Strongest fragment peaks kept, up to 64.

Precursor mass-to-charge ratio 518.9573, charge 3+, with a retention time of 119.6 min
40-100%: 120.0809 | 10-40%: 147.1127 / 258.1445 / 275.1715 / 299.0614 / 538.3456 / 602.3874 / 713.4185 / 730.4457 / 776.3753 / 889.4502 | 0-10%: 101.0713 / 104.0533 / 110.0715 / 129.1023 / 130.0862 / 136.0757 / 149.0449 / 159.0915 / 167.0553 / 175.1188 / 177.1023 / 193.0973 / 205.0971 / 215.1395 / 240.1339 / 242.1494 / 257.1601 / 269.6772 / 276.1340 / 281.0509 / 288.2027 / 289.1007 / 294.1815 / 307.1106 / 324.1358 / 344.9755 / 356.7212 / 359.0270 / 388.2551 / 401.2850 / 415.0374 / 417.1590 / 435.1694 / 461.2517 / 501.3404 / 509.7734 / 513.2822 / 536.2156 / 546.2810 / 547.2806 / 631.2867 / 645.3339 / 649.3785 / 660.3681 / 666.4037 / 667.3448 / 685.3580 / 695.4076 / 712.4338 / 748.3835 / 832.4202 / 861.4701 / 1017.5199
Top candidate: [+27.9949]-YIRPSMLQHLLR
Reliability: fair, 80%
Not ruled out: YIRPS[+27.9949]MLQHLLR [speculative, 5%]
The site of the modification is ambiguous.
Source protein: Ryanodine receptor 1 (Ryr1, E9PZQ0); Position in protein: 2614-2625; Taxon: Mus musculus; Precursor neutral mass: 1553.850 Da
Fragment matches (first sequence):
m/z 101.0713: immonium Q
m/z 104.0533: immonium M
m/z 110.0715: immonium H
m/z 136.0757: immonium Y
m/z 175.1188: y1
m/z 269.6772: y4++
m/z 288.2027: y2
m/z 401.2850: y3
m/z 461.2517: b3
m/z 513.2822: prec-NH3+++
m/z 538.3456: y4
m/z 645.3339: b5
m/z 649.3785: y5-NH3
m/z 666.4037: y5
m/z 748.3835: a6
m/z 776.3753: b6
m/z 861.4701: a7
m/z 889.4502: b7
m/z 1017.5199: b8

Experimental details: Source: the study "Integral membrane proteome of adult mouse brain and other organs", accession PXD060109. The sample comes from Mus musculus. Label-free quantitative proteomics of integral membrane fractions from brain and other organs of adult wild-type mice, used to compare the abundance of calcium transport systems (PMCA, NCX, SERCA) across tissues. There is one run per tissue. The sample: genotype: wild type; material: skeletal muscle; extract: integral membrane fraction (carbonate-extracted); time: adult. Digestion of the proteins employed trypsin.